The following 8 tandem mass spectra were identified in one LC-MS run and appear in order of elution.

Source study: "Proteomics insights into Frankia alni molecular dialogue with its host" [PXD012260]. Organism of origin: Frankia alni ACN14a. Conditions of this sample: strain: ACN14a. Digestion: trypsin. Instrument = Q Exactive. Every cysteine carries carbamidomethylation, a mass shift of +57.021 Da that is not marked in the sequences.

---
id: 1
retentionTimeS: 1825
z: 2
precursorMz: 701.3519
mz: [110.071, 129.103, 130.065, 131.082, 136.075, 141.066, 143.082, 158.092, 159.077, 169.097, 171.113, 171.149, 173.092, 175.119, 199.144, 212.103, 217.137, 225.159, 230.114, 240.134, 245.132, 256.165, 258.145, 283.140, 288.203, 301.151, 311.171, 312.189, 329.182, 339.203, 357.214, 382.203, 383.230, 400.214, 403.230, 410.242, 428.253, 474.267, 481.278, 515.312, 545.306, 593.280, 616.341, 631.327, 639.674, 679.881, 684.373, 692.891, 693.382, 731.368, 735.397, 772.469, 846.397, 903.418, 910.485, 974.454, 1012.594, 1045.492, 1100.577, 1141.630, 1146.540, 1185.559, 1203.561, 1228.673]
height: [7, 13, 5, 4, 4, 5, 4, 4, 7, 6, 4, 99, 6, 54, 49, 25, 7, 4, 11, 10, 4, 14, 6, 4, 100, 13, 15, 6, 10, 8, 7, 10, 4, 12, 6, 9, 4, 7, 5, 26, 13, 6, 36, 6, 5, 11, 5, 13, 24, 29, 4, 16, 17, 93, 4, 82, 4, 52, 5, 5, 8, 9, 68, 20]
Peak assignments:
| m/z | ion |
|---|---|
| 131.082 | int. GT-CO |
| 141.066 | int. GT-H2O |
| 143.082 | int. AA |
| 158.092 | y1-NH3 |
| 159.077 | int. GT |
| 171.149 | a2 |
| 173.092 | int. TA |
| 175.119 | y1 |
| 199.144 | b2 |
| 212.103 | int. GTA-H2O |
| 230.114 | int. GTA |
| 240.134 | int. VGT-H2O |
| 256.165 | b3 |
| 258.145 | int. VGT |
| 288.203 | y2 |
| 301.151 | int. GTAA |
| 329.182 | int. VGTA |
| 339.203 | b4-H2O |
| 357.214 | b4 |
| 403.230 | y3 |
| 410.242 | b5-H2O |
| 428.253 | b5 |
| 474.267 | y4 |
| 481.278 | b6-H2O |
| 545.306 | y5 |
| 593.280 | y13-H2O^2+ |
| 616.341 | y6 |
| 731.368 | y7 |
| 846.397 | y8 |
| 903.418 | y9 |
| 974.454 | y10 |
| 1045.492 | y11 |
| 1146.540 | y12 |
| 1185.559 | y13-H2O |
| 1203.561 | y13 |
Leading candidate: VVGTAAGDDAAADLR (confidence 99%)
Chemical formula: C57H96N18O23
Source protein: non-specific serine/threonine protein kinase (FRAAL6867, Q0RAQ0)
Taxon: Frankia alni
Observed mass: 1400.689 Da

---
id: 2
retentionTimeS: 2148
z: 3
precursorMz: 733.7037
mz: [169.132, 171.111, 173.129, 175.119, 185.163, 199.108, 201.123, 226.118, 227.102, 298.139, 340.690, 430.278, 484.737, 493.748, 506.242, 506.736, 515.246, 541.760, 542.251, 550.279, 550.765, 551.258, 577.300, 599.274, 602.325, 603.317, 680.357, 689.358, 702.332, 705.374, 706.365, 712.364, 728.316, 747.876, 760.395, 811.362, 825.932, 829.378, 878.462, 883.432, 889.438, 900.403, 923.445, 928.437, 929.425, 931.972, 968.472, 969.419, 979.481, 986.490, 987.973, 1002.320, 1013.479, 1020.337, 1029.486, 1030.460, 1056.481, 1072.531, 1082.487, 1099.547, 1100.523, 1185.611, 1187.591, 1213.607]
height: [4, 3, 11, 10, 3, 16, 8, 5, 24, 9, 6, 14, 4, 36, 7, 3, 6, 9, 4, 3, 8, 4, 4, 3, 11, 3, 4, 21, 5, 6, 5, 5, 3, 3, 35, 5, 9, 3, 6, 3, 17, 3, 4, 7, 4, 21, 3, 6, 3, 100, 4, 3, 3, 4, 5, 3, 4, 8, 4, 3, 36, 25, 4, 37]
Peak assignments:
| m/z | ion |
|---|---|
| 173.129 | a2 |
| 175.119 | y1 |
| 199.108 | int. EP-CO |
| 201.123 | b2 |
| 227.102 | int. EP |
| 298.139 | int. PEA |
| 430.278 | y4 |
| 493.748 | y10^2+ |
| 506.242 | b9-H2O^2+ |
| 506.736 | b9-NH3^2+ |
| 515.246 | b9^2+ |
| 541.760 | b10-H2O^2+ |
| 542.251 | b10-NH3^2+ |
| 550.765 | b10^2+ |
| 577.300 | y12-NH3^2+ |
| 602.325 | y6 |
| 689.358 | y7 |
| 760.395 | y8 |
| 883.432 | y17-NH3^2+ |
| 889.438 | y9 |
| 928.437 | b8 |
| 968.472 | y10-H2O |
| 986.490 | y10 |
| 1029.486 | b9 |
| 1072.531 | a10 |
| 1100.523 | b10 |
| 1185.611 | a11 |
| 1213.607 | b11 |
Leading candidate: SLESREPETALPEASGDAIAR (confidence 99%)
Chemical formula: C91H151N27O36
Source protein: Carboxylate--amine ligase (FRAAL2860, Q0RLV0)
Taxon: Frankia alni
Observed mass: 2198.089 Da

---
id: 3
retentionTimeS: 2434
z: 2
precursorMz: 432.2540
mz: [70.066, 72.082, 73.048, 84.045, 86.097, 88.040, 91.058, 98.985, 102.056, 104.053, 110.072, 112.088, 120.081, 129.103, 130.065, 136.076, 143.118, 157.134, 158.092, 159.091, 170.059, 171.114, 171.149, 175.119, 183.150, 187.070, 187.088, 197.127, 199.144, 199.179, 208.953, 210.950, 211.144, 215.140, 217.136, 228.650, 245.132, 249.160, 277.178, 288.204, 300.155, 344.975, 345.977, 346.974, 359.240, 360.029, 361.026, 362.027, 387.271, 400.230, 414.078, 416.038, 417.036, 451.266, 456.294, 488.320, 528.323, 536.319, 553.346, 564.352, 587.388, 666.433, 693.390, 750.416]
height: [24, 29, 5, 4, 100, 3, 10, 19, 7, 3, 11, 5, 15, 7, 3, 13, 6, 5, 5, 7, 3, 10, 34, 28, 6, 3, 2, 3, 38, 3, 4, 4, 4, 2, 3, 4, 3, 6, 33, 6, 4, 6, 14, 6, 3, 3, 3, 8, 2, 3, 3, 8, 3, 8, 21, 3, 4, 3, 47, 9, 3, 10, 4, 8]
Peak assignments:
| m/z | ion |
|---|---|
| 84.045 | immonium E-H2O |
| 86.097 | immonium L/I |
| 102.056 | immonium E |
| 112.088 | immonium R-NH3 |
| 136.076 | immonium Y |
| 143.118 | a2 |
| 158.092 | y1-NH3 |
| 171.114 | b2 |
| 175.119 | y1 |
| 288.204 | y2 |
| 300.155 | b3 |
| 451.266 | y3 |
| 564.352 | y4 |
| 693.390 | y5 |
| 750.416 | y6 |
Leading candidate: LGELYLR (confidence 99%)
Chemical formula: C40H66N10O11
Source protein: Regulatory protein (AfsR-like protein) (FRAAL2534, Q0RMR6)
Taxon: Frankia alni
Observed mass: 862.493 Da

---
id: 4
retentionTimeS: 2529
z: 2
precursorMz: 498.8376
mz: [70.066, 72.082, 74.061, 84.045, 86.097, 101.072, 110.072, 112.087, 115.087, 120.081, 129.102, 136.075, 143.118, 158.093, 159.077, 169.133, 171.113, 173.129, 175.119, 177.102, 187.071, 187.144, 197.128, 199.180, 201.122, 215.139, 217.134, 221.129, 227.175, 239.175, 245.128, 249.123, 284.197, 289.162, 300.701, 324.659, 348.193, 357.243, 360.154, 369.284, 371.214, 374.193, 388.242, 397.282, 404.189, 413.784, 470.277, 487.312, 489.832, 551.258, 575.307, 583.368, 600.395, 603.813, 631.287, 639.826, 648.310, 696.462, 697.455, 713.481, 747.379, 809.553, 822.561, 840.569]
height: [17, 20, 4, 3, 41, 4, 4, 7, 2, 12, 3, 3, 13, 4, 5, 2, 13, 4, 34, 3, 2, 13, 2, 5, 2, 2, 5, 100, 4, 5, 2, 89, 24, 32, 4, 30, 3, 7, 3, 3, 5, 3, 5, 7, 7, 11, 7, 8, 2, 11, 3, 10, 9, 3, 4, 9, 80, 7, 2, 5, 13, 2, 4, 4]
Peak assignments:
| m/z | ion |
|---|---|
| 72.082 | immonium V |
| 86.097 | immonium L/I |
| 112.087 | immonium R-NH3 |
| 143.118 | a2 |
| 158.093 | y1-NH3 |
| 171.113 | b2 |
| 175.119 | y1 |
| 284.197 | b3 |
| 300.701 | y5^2+ |
| 357.243 | y6^2+ |
| 369.284 | a4 |
| 371.214 | y3-NH3 |
| 388.242 | y3 |
| 397.282 | b4 |
| 413.784 | y7^2+ |
| 487.312 | y4 |
| 489.832 | parent-H2O^2+ |
| 583.368 | y5-NH3 |
| 600.395 | y5 |
| 713.481 | y6 |
| 822.561 | b8 |
Leading candidate: GLLLLVGRR (confidence 99%)
Chemical formula: C45H85N15O10
Source protein: Small ribosomal subunit protein uS15 (rpsO, Q0RDT0)
Taxon: Frankia alni
Observed mass: 995.661 Da
Likely also present: TFVPFDGGR/2 at m/z 498.25, with b2 249.123, y3 289.162, b3 348.193, y4 404.189, y5 551.258, y6 648.310, y7 747.379

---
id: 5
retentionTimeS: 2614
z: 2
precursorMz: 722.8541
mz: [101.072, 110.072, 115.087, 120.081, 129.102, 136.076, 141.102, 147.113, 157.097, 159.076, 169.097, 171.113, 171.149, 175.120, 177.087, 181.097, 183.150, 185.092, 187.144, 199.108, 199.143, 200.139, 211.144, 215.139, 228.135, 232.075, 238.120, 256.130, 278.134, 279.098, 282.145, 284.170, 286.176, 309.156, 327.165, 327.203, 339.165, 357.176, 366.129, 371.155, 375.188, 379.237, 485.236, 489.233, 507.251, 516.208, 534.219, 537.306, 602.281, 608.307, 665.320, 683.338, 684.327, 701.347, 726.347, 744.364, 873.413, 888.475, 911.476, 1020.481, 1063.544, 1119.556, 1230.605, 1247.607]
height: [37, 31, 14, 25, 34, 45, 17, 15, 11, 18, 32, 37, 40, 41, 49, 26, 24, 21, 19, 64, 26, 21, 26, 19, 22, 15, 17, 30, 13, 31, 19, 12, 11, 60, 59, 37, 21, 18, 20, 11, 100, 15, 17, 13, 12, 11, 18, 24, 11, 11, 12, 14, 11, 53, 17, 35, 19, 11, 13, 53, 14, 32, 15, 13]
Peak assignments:
| m/z | ion |
|---|---|
| 101.072 | immonium Q |
| 136.076 | immonium Y |
| 159.076 | y2-H2O |
| 177.087 | y2 |
| 238.120 | int. SPA-H2O |
| 256.130 | int. SPA |
| 278.134 | y3 |
| 279.098 | b2 |
| 309.156 | int. PTQ-H2O |
| 327.165 | int. PTQ |
| 357.176 | y4-H2O |
| 366.129 | b3 |
| 371.155 | int. DSPA |
| 375.188 | y4 |
| 379.237 | int. PAPL |
| 485.236 | y5-H2O |
| 516.208 | b5-H2O |
| 534.219 | b5 |
| 537.306 | int. PLPTQ |
| 683.338 | y7-H2O |
| 684.327 | y7-NH3 |
| 701.347 | y7 |
| 726.347 | b7-H2O |
| 744.364 | b7 |
| 911.476 | y9 |
Leading candidate: YDSPAPLPTQPTTG (confidence 99%)
Chemical formula: C64H97N15O23
Source protein: Cyclopropane-fatty-acyl-phospholipid synthase (cfa, Q0RHH6)
Taxon: Frankia alni
Observed mass: 1443.694 Da

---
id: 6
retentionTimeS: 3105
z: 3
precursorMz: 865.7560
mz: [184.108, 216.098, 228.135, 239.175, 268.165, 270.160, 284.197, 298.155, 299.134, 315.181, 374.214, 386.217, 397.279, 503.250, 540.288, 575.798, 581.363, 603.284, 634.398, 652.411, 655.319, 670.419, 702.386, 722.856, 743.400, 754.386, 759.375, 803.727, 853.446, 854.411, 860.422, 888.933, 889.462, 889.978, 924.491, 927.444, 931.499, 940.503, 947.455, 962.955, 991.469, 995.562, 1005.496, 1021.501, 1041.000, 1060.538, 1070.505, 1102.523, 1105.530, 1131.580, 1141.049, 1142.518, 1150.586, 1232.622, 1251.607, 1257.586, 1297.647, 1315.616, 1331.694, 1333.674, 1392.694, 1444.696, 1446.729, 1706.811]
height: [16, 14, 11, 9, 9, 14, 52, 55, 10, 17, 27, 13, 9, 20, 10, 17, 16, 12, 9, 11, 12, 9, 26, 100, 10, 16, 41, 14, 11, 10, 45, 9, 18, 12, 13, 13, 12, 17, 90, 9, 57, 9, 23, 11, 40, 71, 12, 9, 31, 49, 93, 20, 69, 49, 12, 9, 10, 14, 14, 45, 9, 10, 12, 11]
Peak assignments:
| m/z | ion |
|---|---|
| 228.135 | int. VGA |
| 268.165 | int. IGP |
| 298.155 | b2-NH3 |
| 315.181 | b2 |
| 386.217 | b3 |
| 503.250 | y8^2+ |
| 702.386 | y5 |
| 722.856 | y13^2+ |
| 803.727 | y22^3+ |
| 889.462 | b8 |
| 927.444 | y16^2+ |
| 947.455 | b18^2+ |
| 962.955 | y17^2+ |
| 991.469 | y18^2+ |
| 1005.496 | y8 |
| 1041.000 | y19^2+ |
| 1102.523 | y9-H2O |
| 1105.530 | y20^2+ |
| 1141.049 | y21^2+ |
| 1257.586 | y11-NH3 |
| 1444.696 | y13 |
| 1706.811 | y15 |
Leading candidate: WKAEVGAFFDGIGPDSTDEEIRR (confidence 90%)
Chemical formula: C115H171N31O38
Source protein: Deazaflavin-dependent nitroreductase (FRAAL5133, Q0RFH0)
Taxon: Frankia alni
Observed mass: 2594.246 Da

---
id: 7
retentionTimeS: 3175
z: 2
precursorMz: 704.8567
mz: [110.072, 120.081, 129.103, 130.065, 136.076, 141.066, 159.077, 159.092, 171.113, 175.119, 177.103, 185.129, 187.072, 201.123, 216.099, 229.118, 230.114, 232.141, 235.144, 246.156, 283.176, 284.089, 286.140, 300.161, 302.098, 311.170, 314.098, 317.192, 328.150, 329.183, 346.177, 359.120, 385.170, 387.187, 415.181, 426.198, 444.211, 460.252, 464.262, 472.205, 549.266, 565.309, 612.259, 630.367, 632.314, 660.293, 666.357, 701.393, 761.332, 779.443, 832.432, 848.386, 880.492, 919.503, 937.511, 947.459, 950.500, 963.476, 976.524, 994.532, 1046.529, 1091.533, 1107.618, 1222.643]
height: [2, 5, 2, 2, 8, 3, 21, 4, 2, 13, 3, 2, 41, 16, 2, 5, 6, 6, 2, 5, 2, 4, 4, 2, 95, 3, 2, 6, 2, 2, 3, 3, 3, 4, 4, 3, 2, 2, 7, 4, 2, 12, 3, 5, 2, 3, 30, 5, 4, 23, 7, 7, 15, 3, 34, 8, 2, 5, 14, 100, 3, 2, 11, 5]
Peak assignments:
| m/z | ion |
|---|---|
| 120.081 | immonium F |
| 159.077 | a2 |
| 171.113 | int. LG |
| 175.119 | y1 |
| 187.072 | b2 |
| 201.123 | int. DL-CO |
| 216.099 | int. GGT |
| 229.118 | int. DL |
| 246.156 | y2 |
| 284.089 | b3-H2O |
| 286.140 | int. DLG |
| 302.098 | b3 |
| 317.192 | y3 |
| 329.183 | int. LGGT |
| 387.187 | a4 |
| 415.181 | b4 |
| 444.211 | a5 |
| 460.252 | y9-H2O^2+ |
| 464.262 | y4 |
| 472.205 | b5 |
| 565.309 | y5 |
| 612.259 | b7-H2O |
| 666.357 | y6 |
| 779.443 | y7 |
| 880.492 | y8 |
| 919.503 | y9-H2O |
| 937.511 | y9 |
| 976.524 | y10-H2O |
| 994.532 | y10 |
| 1107.618 | y11 |
| 1222.643 | y12 |
Leading candidate: DADLGGTLTTFAAR (confidence 99%)
Chemical formula: C60H97N17O22
Source protein: NADH dehydrogenase (H(2)O(2) forming NADH oxidase) (NADH:oxygen oxidoreductase) (FRAAL2433, Q0RN13)
Taxon: Frankia alni
Observed mass: 1407.699 Da

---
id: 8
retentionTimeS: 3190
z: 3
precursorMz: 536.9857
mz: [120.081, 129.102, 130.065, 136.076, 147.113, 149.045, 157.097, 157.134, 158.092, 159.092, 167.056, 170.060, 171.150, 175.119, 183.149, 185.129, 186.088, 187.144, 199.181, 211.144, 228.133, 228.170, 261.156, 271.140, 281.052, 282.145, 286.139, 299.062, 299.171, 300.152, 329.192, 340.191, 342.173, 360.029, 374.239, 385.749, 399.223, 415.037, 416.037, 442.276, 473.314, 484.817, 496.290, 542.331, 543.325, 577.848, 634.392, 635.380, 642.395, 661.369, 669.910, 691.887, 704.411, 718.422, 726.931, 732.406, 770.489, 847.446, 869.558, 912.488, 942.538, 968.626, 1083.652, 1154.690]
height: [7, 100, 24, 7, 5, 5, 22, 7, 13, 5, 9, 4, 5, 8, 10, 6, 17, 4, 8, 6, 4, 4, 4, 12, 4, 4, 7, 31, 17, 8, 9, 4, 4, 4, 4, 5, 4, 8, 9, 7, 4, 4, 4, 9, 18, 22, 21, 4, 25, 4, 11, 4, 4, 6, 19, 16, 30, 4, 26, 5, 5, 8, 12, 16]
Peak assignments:
| m/z | ion |
|---|---|
| 129.102 | a2 |
| 157.097 | b2 |
| 157.134 | int. AL-CO |
| 158.092 | y1-NH3 |
| 175.119 | y1 |
| 185.129 | int. AL |
| 186.088 | int. NA |
| 228.170 | int. VK |
| 271.140 | b3 |
| 286.139 | int. ADV |
| 299.171 | int. NAL |
| 329.192 | y3 |
| 385.749 | y7^2+ |
| 399.223 | int. LADV |
| 442.276 | y4 |
| 484.817 | y9^2+ |
| 542.331 | y10^2+ |
| 543.325 | y5 |
| 577.848 | y11^2+ |
| 634.392 | y12^2+ |
| 642.395 | y6 |
| 669.910 | y13^2+ |
| 718.422 | y14-NH3^2+ |
| 726.931 | y14^2+ |
| 770.489 | y7 |
| 869.558 | y8 |
| 968.626 | y9 |
| 1083.652 | y10 |
| 1154.690 | y11 |
Leading candidate: GVNALADVVKVTIGPR (confidence 99%)
Chemical formula: C71H125N21O21
Source protein: Chaperonin GroEL 1 (groEL1, Q0RRL9)
Taxon: Frankia alni
Observed mass: 1607.935 Da